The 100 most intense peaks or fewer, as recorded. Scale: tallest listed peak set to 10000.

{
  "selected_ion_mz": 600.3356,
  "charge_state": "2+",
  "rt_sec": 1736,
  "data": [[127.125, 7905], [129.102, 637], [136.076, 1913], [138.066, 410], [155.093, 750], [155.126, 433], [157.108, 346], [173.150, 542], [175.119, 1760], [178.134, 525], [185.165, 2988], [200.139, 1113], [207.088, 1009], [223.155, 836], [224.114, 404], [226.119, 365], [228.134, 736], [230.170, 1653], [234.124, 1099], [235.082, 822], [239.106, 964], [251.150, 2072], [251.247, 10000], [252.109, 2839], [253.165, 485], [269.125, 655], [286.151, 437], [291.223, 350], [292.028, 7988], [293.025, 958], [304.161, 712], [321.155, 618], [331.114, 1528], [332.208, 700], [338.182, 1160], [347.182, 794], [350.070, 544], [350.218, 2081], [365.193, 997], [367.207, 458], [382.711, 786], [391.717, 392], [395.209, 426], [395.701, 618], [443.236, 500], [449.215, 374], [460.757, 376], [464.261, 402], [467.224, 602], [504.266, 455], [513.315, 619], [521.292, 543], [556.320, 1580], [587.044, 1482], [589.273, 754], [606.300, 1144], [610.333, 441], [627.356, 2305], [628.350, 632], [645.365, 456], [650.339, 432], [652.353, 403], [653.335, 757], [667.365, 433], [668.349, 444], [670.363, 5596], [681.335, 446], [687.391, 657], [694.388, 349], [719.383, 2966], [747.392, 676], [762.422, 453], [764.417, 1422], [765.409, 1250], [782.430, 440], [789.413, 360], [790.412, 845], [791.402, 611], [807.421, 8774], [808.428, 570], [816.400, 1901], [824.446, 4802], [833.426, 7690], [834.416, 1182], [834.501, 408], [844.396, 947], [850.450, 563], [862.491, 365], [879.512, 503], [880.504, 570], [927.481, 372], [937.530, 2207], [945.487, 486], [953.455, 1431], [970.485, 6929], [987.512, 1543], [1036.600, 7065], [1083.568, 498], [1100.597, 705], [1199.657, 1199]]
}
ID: VLHNLRERY [almost certain]
Modifications: none
Formula: C53H86N18O14
Calculated monoisotopic mass: 1198.6571 Da
Precursor mass error: -0.4 ppm
Bond coverage: 6 of 8
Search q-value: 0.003
Order not fixed by the main ion series: L5-R6, R8-Y9
Fragment matches:
* 338.18 = y2
* 467.22 = y3
* 850.45 = y6
* 987.51 = y7
* 1100.60 = y8
* 350.22 = b3
* 464.26 = b4
* 862.49 = b7
* 321.16 = y2-NH3
* 449.22 = y3-H2O
* 606.30 = y4-NH3
* 719.38 = y5-NH3
* 833.43 = y6-NH3
* 970.49 = y7-NH3
* 1083.57 = y8-NH3
* 332.21 = b3-H2O
* 185.17 = a2
* 1199.66 = precursor
* 365.19 = internal LHN
* 521.29 = internal HNLR
* 136.08 = immonium Y

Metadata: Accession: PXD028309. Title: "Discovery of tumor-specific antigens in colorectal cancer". Material from Homo sapiens was analysed. Experimental condition: material: colon tissue (tumor and matched normal adjacent tissue); clinical group: colorectal cancer patient; extract: MHC class I immunoprecipitation (W6/32); tmt channels: normal adjacent tissue (126) and tumor (127N). Sample preparation did not include digestion with a protease. MS/MS acquired on Orbitrap Exploris 480.